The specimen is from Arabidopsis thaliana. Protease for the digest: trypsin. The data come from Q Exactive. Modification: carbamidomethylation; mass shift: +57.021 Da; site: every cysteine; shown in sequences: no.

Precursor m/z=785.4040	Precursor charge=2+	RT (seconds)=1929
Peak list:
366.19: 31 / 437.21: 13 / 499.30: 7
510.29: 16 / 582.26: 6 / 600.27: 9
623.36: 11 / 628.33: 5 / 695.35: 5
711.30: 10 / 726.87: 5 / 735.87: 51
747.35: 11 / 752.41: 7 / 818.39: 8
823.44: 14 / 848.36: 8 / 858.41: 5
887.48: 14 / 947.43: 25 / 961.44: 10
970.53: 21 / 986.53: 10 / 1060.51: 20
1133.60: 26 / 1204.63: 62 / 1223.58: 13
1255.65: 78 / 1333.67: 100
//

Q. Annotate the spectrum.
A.
1333.67 y11
1204.63 y10
735.87 y12 2+
1133.60 y9
947.43 b8
970.53 y8
1060.51 b9
510.29 y4
437.21 b4
1223.58 b10
747.35 b6
600.27 b5
818.39 b7
752.41 y6
582.26 b5-H2O
726.87 y12-H2O 2+

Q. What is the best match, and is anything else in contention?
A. VHEAYFAELYLSK
Match probability: 0.99

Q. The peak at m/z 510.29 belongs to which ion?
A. The ion at m/z 510.29 is y4, corresponding to the last 4 residues (YLSK), charge 1+.

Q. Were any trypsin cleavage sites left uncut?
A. None were missed.

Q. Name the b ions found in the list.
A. b4, b5, b6, b7, b8, b9 and b10.

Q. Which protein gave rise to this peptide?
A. Bifunctional nuclease 2 (BBD2, Q93VH2), residues 202 to 214 (not unique: other genes encoding it, 1).